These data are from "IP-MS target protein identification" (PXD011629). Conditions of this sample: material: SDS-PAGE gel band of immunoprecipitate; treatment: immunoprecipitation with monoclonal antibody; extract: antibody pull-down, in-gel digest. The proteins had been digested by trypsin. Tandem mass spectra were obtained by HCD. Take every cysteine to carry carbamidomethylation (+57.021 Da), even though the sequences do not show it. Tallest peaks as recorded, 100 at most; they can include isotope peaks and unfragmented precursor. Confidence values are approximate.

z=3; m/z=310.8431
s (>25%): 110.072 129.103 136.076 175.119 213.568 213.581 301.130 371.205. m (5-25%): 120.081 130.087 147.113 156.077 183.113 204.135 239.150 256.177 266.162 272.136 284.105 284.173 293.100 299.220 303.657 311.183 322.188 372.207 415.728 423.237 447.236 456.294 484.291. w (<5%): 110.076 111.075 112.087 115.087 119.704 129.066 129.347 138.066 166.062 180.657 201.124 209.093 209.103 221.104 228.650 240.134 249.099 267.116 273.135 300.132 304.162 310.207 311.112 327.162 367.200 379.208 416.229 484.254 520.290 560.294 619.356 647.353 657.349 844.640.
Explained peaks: 147.113 (y1+), 284.173 (y2+), 447.236 (y3+), 256.177 (b2+), 371.205 (b3+), 484.291 (b4+), 647.353 (b5+), 129.103 (y1-H2O+), 130.087 (y1-NH3+), 266.162 (y2-H2O+), 239.150 (b2-NH3+), 120.081 (b2-NH3++), 456.294 (a4+), 619.356 (a5+), 272.136 (internal RD), 273.135 (internal YH-CO), 301.130 (internal YH), 110.072 (H immonium), 112.087 (R-NH3 immonium), 136.076 (Y immonium), 111.075 (H immonium iso1), 372.207 (b3+ iso1)
Suggested sequence: VRDLYHK
Probability: 99%
Modified residues: none | Formula: C42H67N13O11 | Monoisotopic mass: 929.5083 Da | Intensity explained: 58% | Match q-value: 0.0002 | Observed mass: 929.507 Da